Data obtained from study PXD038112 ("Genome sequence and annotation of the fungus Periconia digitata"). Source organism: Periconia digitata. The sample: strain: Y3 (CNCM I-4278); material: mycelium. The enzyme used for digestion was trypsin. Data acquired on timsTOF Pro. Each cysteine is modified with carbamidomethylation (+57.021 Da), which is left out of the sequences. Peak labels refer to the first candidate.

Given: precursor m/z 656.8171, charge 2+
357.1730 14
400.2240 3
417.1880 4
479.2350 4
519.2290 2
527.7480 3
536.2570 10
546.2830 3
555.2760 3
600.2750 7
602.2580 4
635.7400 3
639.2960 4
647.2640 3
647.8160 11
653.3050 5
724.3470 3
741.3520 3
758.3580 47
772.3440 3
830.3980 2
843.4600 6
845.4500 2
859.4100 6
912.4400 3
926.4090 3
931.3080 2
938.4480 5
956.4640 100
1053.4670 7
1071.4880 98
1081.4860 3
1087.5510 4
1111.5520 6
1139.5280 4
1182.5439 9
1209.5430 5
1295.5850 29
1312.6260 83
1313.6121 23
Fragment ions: y4 546.2830, y6 +PD 758.3580, y7 +T 859.4100, y8 +P 956.4640, y9 +D 1071.4880, y9++ 536.2570, y10++ +Q 600.2750, b3 +LQD 357.1730, b5 +PT 555.2760, y3-NH3 400.2240, y8-H2O 938.4480, y9-H2O 1053.4670, p-H2O++ 647.8160, p 1312.6260, int PTPDEL 653.3050
Interpretation: LQDPTPDELER
Posterior probability: 99%
Modifications: none; Elemental formula: C55H89N15O22; Calculated mass: 1311.6307 Da; Precursor mass error: -8.4 ppm; Intensity explained: 75%; From protein: Class E vacuolar protein-sorting machinery protein HSE1 (PDIGIT_LOCUS4748, A0A9W4XNL9); Position in protein: 272-282; Taxon: Periconia digitata; Measured neutral mass: 1311.620 Da